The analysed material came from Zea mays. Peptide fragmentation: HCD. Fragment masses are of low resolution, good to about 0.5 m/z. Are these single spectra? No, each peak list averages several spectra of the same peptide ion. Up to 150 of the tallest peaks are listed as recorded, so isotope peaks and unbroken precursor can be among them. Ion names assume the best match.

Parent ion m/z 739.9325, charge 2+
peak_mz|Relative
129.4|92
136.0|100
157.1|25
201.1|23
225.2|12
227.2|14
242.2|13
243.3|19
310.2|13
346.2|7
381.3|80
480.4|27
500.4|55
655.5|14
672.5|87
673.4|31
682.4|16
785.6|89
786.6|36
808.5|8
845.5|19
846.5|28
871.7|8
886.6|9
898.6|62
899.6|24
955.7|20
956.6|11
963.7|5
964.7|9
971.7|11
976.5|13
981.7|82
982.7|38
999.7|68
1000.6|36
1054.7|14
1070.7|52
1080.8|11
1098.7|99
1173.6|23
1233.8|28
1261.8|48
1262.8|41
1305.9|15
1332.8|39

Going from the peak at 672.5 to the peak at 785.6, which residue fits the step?
The difference is 113.1, which corresponds to leucine or isoleucine (L/I), residue mass 113.1.

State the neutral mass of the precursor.
It comes to 1477.850 Da, via (m/z − 1.00728) × 2.

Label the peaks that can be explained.
381.3 = y3, 480.4 = y4, 672.5 = b6, 785.6 = b7, 898.6 = b8, 999.7 = b9, 500.4 = b9(2+), 1098.7 = b10, 1261.8 = b11, 1332.8 = b12, 201.1 = y2-NH3, 1305.9 = y12-NH3, 655.5 = b6-NH3, 981.7 = b9-H2O, 1080.8 = b10-H2O, 971.7 = a9, 1233.8 = a11, 136.0 = Imm-Y, 673.4 = b6+i, 786.6 = b7+i, 899.6 = b8+i, 982.7 = b9-H2O+i, 1000.6 = b9+i, 1262.8 = b11+i

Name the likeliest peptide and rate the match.
RTVLSDLITVYAK
Probability: 0.99